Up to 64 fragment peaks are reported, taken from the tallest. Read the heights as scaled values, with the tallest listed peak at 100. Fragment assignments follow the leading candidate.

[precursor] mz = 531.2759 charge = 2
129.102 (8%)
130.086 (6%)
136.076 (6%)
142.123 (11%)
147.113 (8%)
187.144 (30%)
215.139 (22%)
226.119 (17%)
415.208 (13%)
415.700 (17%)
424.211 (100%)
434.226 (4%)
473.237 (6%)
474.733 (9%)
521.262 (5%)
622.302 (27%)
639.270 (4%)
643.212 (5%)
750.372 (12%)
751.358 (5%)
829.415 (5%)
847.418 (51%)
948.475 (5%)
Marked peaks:
  147.11 y1+ +K
  434.23 y4+ +ATD
  521.26 y5+ +S
  622.30 y6+ +T
  750.37 y7+ +Q
  847.42 y8+ +P
  424.21 y8++
  948.48 y9+ +T
  474.73 y9++
  215.14 b2+ +IT
  129.10 y1-H2O+
  130.09 y1-NH3+
  829.42 y8-H2O+
  415.21 y8-H2O++
  415.70 y8-NH3++
  187.14 a2+
  226.12 int PQ
Assignment: ITPQTSATDK - 99%
Modifications: none | Theoretical neutral mass: 1060.5401 Da | Precursor error: -2.6 ppm | Bond coverage: 7 of 9 | Measured neutral mass: 1060.537 Da | Residues whose order the peaks leave open: A7-D9

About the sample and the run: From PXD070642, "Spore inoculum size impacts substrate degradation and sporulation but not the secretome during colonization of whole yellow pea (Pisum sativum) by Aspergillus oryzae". Species listed for the study: Lathyrus oleraceus and Aspergillus oryzae RIB40. The sample: material: aqueous extract of colonized pea; time: 7 days; medium: whole yellow pea (solid-state fermentation). Digestion of the proteins employed trypsin. Data acquired on Orbitrap Exploris 480.